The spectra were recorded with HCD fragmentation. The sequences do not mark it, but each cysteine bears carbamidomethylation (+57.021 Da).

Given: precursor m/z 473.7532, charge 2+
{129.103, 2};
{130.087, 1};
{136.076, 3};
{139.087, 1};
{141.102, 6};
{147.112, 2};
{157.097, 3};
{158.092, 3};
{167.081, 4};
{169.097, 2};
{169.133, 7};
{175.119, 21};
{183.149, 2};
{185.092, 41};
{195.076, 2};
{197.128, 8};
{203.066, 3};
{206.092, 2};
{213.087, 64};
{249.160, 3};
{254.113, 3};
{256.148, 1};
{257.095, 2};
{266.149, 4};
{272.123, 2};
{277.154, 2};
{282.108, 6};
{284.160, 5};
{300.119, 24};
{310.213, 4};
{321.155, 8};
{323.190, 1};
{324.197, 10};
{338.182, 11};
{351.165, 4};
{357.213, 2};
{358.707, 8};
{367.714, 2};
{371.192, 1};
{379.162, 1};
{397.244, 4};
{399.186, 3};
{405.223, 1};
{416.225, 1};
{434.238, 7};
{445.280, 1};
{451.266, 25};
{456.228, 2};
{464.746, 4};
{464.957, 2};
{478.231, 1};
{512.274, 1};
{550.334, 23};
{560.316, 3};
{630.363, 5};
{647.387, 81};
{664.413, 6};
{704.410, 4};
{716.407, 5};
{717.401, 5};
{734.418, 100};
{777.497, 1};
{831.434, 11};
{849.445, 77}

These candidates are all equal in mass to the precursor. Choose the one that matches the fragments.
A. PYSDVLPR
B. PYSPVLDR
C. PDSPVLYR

The answer is C. Tally of matched b and y ions: 2 for A, 2 for B and 11 for C.

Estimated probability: 0.99
Annotated peaks: y6 (734.418), y5 (647.387), y7 (849.445), b2 (213.087), a2 (185.092), y3 (451.266), b3 (300.119), y4 (550.334), y1 (175.119), y7-H2O (831.434), y2 (338.182), y5++ (324.197), y6-H2O++ (358.707), PV internal (197.128), y2-NH3 (321.155), PV-CO internal (169.133), y3-NH3 (434.238), b3-H2O (282.108), y5-NH3 (630.363), SPV internal (284.160), y6-H2O (716.407), SPV-H2O internal (266.149), PVL internal (310.213), SPVL internal (397.244), p-H2O++ (464.746), y1-NH3 (158.092), immonium Y (136.076), DS internal (203.066), DSPV internal (399.186), LY-CO internal (249.160), LY internal (277.154), a3 (272.123), y6++ (367.714), b2-H2O (195.076), b4-H2O (379.162), y7-H2O++ (416.225), b5-H2O (478.231)